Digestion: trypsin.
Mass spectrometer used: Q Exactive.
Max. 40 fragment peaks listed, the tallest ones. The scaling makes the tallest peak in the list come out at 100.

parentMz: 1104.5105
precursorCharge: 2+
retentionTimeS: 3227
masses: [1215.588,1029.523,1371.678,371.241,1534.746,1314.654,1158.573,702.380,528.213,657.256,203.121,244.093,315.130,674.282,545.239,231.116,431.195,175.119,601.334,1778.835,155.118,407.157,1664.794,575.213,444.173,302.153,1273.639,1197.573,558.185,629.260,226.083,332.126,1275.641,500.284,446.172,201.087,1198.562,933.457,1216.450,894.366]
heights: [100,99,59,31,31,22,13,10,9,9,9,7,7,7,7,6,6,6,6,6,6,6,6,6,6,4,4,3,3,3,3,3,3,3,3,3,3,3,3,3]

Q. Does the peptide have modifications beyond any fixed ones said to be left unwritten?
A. No, none to report.

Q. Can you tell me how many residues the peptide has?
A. It has 20 residues.

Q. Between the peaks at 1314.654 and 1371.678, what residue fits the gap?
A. Observed difference: 57.024. Matching residue: glycine (G). Residue mass: 57.021.

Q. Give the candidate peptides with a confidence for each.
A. VMAENEYGVGEPTETTEPVR (99%)

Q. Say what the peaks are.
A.
  1215.588 y11
  1029.523 y9
  1371.678 y13
  371.241 y3
  1534.746 y14
  1314.654 y12
  1158.573 y10
  702.380 y6
  528.213 b5-NH3
  657.256 b6-NH3
  203.121 a2
  244.093 int EN
  315.130 int AEN
  674.282 b6
  545.239 b5
  231.116 b2
  431.195 b4
  175.119 y1
  601.334 y5
  407.157 int NEY
  444.173 int AENE
  302.153 b3
  1197.573 y11-H2O
  226.083 int EN-H2O
  332.126 int MAE
  500.284 y4
  446.172 int MAEN
  201.087 int AE
  1198.562 y11-NH3
  894.366 b8